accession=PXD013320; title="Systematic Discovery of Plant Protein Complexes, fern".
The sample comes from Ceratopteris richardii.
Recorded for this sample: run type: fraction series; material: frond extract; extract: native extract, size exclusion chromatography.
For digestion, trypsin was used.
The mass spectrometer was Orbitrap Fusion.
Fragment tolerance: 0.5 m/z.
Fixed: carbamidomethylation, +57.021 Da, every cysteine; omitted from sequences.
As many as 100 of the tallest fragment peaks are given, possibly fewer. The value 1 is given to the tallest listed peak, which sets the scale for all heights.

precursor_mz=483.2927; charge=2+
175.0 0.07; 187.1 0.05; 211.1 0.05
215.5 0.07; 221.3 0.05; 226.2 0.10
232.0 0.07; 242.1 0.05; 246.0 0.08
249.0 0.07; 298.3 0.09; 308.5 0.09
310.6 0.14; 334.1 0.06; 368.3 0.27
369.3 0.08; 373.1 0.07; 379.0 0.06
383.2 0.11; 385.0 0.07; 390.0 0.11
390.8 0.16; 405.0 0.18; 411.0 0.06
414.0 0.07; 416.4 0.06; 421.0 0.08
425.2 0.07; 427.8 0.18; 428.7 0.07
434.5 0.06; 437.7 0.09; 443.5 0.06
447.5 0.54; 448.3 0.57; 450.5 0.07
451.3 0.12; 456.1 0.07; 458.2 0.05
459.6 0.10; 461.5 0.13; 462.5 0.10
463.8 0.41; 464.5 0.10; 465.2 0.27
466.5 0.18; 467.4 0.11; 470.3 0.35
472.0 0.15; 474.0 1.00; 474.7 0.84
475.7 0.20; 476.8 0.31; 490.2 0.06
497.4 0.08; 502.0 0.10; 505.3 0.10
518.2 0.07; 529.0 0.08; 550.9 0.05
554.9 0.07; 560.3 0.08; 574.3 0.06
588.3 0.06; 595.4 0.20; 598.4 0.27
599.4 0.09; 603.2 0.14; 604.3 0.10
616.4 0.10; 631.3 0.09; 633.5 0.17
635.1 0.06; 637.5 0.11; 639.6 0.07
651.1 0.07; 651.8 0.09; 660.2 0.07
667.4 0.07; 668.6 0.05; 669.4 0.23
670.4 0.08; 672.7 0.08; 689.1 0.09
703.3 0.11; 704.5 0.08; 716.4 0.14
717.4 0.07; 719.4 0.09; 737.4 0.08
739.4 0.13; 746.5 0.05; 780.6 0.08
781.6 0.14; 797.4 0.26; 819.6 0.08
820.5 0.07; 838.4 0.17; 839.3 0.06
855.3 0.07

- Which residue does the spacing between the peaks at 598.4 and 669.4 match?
  The gap comes to 71.0. The residue that fits is alanine (A), residue mass 71.0.

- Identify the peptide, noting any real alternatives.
  APQAPQLIK [99%]

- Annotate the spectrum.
  598.4  y(5)
669.4  y(6)
797.4  y(7)
465.2  b(5)
242.1  y(2)-H2O
474.0  parent-H2O++
599.4  y(5) M+1
670.4  y(6) M+1

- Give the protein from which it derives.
  S-adenosylmethionine transporter (KP509_23G040600, A0A8T2S212), residues 25 to 33.

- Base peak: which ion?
  Ion parent-H2O++ is the peak at m/z 474.0: the whole peptide after loss of water.